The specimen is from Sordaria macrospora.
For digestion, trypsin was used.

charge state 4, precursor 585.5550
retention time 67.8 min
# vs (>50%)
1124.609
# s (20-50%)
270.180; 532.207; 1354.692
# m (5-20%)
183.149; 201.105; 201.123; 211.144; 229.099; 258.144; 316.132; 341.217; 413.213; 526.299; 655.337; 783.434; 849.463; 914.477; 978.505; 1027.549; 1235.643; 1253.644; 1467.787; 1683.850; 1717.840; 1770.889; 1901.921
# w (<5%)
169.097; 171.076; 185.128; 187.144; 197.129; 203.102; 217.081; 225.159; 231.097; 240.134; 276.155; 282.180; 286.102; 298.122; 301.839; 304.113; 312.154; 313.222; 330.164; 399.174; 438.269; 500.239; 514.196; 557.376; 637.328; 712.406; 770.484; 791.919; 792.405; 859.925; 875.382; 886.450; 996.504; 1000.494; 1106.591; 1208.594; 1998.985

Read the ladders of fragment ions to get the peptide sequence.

The neutral mass is 2338.191 Da for the 4+ precursor at m/z 585.5550.

With water plus a proton (19.018) as the starting point, the y ladder from the C-terminus reads:
y2 276.155: +257.137 = possibly E + K, or R + T
y3 413.213: +137.058 = H
y4 526.299: +113.086 = L/I
y5 655.337: +129.038 = E
y6 783.434: +128.097 = K
y7 914.477: +131.043 = M
y8 1027.549: +113.072 = L/I
y9 1124.609: +97.060 = P
y10 1253.644: +129.035 = E
y11 1354.692: +101.048 = T
y12 1467.787: +113.095 = L/I
y14 1683.850: +216.063 = possibly D + T, or E + S
y15 1770.889: +87.039 = S
y16 1901.921: +131.032 = M
y17 1998.985: +97.064 = P
Delta mass, final y ion to intact peptide (MH+): 340.21 = an unassigned stretch

b series, read from the N-terminus, starting from a proton (1.007):
b(n) 270.180: +269.173 = possibly L/I + R
b(n) 341.217: +71.037 = A
b(n) 438.269: +97.052 = P

These singly charged ions give only part of the sequence: <269.173>APMS<216.063>LTEPLMKELH<257.137>. I and L are not distinguished.

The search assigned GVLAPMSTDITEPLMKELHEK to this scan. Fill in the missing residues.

The gap of 269.173 is GVL, calculated 269.174.
The gap of 216.063 is TD, calculated 216.075.
The gap of 257.137 is EK, calculated 257.138.
Whole peptide: calculated 2338.191 Da, measured 2338.191.

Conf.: 99%
Assigned peaks:
ion	m/z
internal AP	169.097
internal PL-CO	183.149
internal LA	185.128
internal PM-CO	201.105
internal TE-CO	203.102
internal PL	211.144
internal TD	217.081
internal PM	229.099
internal TE	231.097
y2-H2O	258.144
b3	270.180
y2	276.155
internal LAP	282.180
internal STD-H2O	286.102
internal PMS-H2O	298.122
internal STD	304.113
internal TDI-H2O	312.154
a4	313.222
internal PMS	316.132
internal TDI	330.164
b4	341.217
y3	413.213
b5	438.269
y4	526.299
internal PMSTD	532.207
y5-H2O	637.328
y5	655.337
internal PLMKEL	712.406
y6	783.434
y13 2+	791.919
y7	914.477
y8	1027.549
y9-H2O	1106.591
y9	1124.609
y10-H2O	1235.643
y10	1253.644
y11	1354.692
y12	1467.787
y14	1683.850
y15	1770.889
y16	1901.921
y17	1998.985